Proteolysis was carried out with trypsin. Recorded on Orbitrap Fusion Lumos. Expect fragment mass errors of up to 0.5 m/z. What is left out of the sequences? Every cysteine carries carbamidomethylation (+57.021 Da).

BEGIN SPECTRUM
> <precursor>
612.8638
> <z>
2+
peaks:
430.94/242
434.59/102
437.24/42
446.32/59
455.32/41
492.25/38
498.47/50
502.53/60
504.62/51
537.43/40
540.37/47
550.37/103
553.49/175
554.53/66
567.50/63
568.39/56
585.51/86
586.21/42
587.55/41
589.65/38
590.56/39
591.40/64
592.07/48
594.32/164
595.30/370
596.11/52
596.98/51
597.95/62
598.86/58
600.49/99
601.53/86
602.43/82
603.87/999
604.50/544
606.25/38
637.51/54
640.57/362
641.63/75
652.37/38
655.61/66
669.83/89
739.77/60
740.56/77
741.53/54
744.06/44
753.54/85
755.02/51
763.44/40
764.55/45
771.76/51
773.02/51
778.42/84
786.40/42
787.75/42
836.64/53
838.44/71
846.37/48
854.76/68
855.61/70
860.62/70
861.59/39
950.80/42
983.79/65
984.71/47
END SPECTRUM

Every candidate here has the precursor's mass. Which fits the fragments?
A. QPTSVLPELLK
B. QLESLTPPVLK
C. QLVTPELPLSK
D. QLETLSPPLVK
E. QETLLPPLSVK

Final answer: D, QLETLSPPLVK. A count of matched b and y ions gives 1 for A, 4 for B, 2 for C, 7 for D and 4 for E.

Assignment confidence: 95%
What each peak is: prec-H2O++ = 603.87, y6 = 640.57, y5 = 553.49, b5 = 585.51, y7 = 753.54, y6 13C = 641.63, y8 = 854.76, y5 13C = 554.53, y9 = 983.79, b5-H2O = 567.50, y8-H2O = 836.64, y9 13C = 984.71, b4-NH3 = 455.32